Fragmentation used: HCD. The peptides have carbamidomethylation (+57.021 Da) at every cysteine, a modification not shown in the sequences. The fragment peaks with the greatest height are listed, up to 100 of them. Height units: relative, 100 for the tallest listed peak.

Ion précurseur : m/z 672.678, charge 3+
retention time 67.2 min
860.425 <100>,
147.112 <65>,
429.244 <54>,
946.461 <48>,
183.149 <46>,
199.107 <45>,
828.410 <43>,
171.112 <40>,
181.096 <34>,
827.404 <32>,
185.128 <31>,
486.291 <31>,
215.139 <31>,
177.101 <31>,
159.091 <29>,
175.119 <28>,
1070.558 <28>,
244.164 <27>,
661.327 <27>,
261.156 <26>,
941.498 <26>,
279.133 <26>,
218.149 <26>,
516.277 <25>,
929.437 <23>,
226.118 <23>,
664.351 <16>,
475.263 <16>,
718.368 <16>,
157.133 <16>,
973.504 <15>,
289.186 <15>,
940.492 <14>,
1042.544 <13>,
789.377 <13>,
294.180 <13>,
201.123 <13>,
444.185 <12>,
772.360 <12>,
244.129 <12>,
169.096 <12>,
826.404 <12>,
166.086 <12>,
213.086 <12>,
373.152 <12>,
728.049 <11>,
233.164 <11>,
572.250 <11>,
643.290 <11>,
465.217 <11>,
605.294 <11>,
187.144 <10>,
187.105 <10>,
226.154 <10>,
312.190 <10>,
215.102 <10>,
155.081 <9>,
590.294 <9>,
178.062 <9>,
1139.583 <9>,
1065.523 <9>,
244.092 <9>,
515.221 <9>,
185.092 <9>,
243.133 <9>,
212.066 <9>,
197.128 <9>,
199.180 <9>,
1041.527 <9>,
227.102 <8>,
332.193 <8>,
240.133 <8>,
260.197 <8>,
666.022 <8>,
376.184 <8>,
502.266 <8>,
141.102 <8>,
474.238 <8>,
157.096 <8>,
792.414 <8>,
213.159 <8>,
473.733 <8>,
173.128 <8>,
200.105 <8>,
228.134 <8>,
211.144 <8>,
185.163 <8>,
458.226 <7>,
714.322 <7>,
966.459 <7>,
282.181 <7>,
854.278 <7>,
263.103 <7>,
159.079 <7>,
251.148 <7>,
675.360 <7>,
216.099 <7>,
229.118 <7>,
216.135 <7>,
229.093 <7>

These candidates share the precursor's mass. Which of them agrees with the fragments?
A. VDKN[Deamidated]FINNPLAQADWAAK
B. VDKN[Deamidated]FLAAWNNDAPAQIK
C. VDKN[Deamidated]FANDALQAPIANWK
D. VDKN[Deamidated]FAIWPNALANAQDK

Select A (VDKN[Deamidated]FINNPLAQADWAAK). Matches among the b and y ions: 16 for A, 6 for B, 4 for C and 5 for D.

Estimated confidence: firm
Peak assignments:
147.112 y1
218.149 y2
289.186 y3
475.263 y4
590.294 y5
661.327 y6
789.377 y7
860.425 y8
973.504 y9
1070.558 y10
215.102 b2
458.226 b4
605.294 b5
718.368 b6
946.461 b8
473.733 b8++
201.123 y2-NH3
772.360 y7-NH3
828.410 y15-H2O++
929.437 b8-NH3
465.217 b8-NH3++
1139.583 b10-NH3
187.105 a2
282.181 internal PLA
373.152 internal ADW
376.184 internal N[Deamidated]FI
444.185 internal ADWA
159.091 immonium W
474.238 b8++ 13C